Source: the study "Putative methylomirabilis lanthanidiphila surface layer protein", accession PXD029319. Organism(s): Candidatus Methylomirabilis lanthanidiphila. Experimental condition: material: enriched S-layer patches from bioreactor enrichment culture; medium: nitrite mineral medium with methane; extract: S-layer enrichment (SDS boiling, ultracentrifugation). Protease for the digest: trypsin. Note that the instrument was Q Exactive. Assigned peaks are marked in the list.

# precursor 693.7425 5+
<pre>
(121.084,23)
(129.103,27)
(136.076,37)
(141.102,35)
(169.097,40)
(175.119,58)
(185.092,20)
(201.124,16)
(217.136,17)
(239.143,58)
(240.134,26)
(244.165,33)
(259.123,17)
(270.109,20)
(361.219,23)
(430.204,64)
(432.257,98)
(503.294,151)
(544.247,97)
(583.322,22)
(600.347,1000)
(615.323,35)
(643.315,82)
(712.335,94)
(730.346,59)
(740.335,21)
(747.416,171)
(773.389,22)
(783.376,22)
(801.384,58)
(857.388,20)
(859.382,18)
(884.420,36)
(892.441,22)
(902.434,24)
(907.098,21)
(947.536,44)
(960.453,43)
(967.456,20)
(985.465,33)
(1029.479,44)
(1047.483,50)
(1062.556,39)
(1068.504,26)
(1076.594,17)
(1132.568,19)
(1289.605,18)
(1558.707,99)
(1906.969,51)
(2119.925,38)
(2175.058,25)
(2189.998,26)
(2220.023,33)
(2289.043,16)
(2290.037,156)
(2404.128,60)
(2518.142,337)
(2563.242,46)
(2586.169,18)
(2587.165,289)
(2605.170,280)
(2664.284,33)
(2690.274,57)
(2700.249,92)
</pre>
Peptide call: no peptide assigned